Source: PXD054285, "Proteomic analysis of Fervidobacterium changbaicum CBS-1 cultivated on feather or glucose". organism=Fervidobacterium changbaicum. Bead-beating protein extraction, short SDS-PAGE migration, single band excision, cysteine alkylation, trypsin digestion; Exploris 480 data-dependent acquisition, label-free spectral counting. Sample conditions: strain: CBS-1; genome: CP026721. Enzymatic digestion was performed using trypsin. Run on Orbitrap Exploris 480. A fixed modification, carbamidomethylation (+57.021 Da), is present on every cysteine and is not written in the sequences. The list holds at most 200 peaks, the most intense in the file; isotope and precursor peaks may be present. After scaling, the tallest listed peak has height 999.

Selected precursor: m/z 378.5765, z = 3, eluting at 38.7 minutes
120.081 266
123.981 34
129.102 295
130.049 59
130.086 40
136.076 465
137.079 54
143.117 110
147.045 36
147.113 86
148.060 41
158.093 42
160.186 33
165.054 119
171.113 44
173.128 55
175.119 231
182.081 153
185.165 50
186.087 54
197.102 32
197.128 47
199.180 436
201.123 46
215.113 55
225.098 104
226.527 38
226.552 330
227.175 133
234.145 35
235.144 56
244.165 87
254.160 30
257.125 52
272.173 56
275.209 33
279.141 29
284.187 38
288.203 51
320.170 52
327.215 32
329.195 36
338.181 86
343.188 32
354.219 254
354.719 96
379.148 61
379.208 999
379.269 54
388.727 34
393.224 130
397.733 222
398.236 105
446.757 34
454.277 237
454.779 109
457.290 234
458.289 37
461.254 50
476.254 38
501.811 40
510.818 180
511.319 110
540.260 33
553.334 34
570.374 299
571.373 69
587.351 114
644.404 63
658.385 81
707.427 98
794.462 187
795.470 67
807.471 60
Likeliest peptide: ILLSHLGRPK
Estimated confidence: 0.99
Also possible: n/a
Calculated monoisotopic mass: 1132.7081 Da
From protein: Phosphoglycerate kinase (pgk, A0ABX5QUW8)
Observed mass: 1132.708 Da
Cleavage: one end was not made by the enzyme
Fragment assignments: a2 at 199.180, y5 at 570.374, y1-H2O at 129.102, y6++ at 354.219, y8++ at 454.277, y4 at 457.290, y7++ at 397.733, y7 at 794.462, y9++ at 510.818, b2 at 227.175, y9++ 13C at 511.319, y8++ 13C at 454.779, y7++ 13C at 398.236, y6 at 707.427, y6++ 13C at 354.719, y2 at 244.165, y1 at 147.113, int(LSH) at 338.181, y5 13C at 571.373, y7 13C at 795.470, int(LSH-H2O) at 320.170, y1-NH3 at 130.086, y9-H2O++ at 501.811, y4 13C at 458.289, y7-H2O++ at 388.727, int(LGR) at 327.215